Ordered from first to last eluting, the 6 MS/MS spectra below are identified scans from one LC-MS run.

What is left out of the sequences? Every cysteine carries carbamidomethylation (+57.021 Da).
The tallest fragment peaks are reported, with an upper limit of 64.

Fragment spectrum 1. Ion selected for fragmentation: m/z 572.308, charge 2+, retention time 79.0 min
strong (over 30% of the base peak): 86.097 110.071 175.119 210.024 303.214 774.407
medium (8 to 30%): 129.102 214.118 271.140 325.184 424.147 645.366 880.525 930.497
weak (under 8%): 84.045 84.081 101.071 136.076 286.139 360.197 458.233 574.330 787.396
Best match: VNGVEATLGQR (prob. 99%)
Chemical formula: C47H82N16O17; Bond coverage: 7 of 10; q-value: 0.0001; Protein's organism: Pseudomonas putida; Residues the ladder does not order: V1-N2, T7-L8, G9-Q10
Fragment matches: 175.12 y1; 360.20 y3; 574.33 y5; 645.37 y6; 774.41 y7; 930.50 y9; 214.12 b2; 271.14 b3; 286.14 internal GVE; 84.05 Imm-E-H2O; 86.10 Imm-L/I; 101.07 Imm-Q

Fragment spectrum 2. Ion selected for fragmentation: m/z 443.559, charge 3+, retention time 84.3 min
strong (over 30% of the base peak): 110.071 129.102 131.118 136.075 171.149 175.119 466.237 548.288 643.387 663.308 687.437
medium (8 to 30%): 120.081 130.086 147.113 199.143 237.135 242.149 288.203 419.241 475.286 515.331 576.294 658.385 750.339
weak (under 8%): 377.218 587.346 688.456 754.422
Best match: VHTQLSDEMIR (prob. 99%)
Chemical formula: C55H93N17O19S; Bond coverage: 8 of 10; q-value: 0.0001; Protein's organism: Pseudomonas putida; Residues the ladder does not order: V1-H2, T3-Q4
Fragment matches: 175.12 y1; 288.20 y2; 419.24 y3; 548.29 y4; 663.31 y5; 750.34 y6; 237.14 b2; 466.24 b4; 110.07 Imm-H

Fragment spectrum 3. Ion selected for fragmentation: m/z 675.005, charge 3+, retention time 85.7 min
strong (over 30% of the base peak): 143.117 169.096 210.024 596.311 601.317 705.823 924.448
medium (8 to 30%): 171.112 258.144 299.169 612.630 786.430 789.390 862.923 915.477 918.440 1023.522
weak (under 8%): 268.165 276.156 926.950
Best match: GIQFHMHGSIEGKPVEEK (prob. 90%)
Chemical formula: C89H139N25O27S; Bond coverage: 7 of 17; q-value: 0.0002; Protein's organism: Pseudomonas putida; Residues the ladder does not order: G1-I2, H5-I10, G12-K13, P14-E16, E17-K18
Fragment matches: 276.16 y2; 601.32 y5; 786.43 y7; 915.48 y8; 789.39 y14 2+; 862.92 y15 2+; 926.95 y16 2+; 171.11 b2; 299.17 b3; 258.14 y2-H2O; 918.44 y16-NH3 2+; 143.12 a2

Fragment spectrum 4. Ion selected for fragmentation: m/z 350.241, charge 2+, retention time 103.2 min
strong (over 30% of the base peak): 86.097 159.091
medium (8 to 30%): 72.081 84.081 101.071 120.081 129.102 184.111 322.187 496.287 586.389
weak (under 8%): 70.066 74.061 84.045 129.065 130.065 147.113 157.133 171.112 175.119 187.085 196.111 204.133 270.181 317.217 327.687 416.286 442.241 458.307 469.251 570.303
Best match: LGLVIGK (prob. 99%)
Chemical formula: C33H62N8O8; Bond coverage: 6 of 6; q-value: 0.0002; Protein's organism: Pseudomonas putida; Residues the ladder does not order: none
Fragment matches: 147.11 y1; 204.13 y2; 317.22 y3; 416.29 y4; 586.39 y6; 171.11 b2; 129.10 y1-H2O; 270.18 internal GLV; 72.08 Imm-V; 84.08 Imm-K-NH3; 86.10 Imm-L/I

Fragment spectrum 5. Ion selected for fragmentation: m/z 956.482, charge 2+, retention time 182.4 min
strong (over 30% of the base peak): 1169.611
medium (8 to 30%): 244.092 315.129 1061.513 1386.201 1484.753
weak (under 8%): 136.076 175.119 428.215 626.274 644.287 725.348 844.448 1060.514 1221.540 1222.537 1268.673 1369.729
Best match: DQALDTVPLDVQVDIDR (prob. 99%)
Chemical formula: C81H134N22O31; Bond coverage: 8 of 16; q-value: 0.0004; Protein's organism: Pseudomonas putida; Residues the ladder does not order: D1-Q2, P8-D10, V11-D16
Fragment matches: 175.12 y1; 844.45 y7; 1169.61 y10; 1268.67 y11; 1369.73 y12; 1484.75 y13; 244.09 b2; 315.13 b3; 428.22 b4; 644.29 b6; 626.27 b6-H2O; 725.35 b7-H2O

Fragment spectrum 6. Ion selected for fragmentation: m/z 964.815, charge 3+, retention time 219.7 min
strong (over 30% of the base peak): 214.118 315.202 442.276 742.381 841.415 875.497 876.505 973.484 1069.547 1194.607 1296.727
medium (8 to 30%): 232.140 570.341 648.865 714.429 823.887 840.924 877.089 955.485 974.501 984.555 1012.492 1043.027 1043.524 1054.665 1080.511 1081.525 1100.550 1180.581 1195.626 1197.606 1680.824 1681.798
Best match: GIHDFVETLSLPEAWQNNVGDQPLGR (prob. 90%)
Chemical formula: C128H194N36O41; Bond coverage: 9 of 25; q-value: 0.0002; Protein's organism: Pseudomonas putida; Residues the ladder does not order: G1-L9, S10-L11, P12-W15, N18-V19, G20-D21, P23-L24, G25-R26
Fragment matches: 232.14 y2; 442.28 y4; 570.34 y5; 742.38 y7; 955.49 y9; 1069.55 y10; 1197.61 y11; 1680.82 y15; 840.92 y15 2+; 1012.49 b9; 1180.58 y11-NH3; 1081.53 b10-H2O; 1194.61 b11-H2O; 214.12 internal NV

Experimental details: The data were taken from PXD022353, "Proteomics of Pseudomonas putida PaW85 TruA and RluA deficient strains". Sampled organism(s): Pseudomonas putida KT2440. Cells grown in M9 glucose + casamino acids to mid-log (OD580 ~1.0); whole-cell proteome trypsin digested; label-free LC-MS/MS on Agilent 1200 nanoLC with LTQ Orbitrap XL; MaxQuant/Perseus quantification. Recorded for this sample: strain: PaW85 (KT2440 isogenic); material: whole cells; genotype: rluA deletion; medium: M9 glucose + casamino acids; time: mid-log phase. Digest: trypsin. Spectra were acquired on LTQ Orbitrap XL.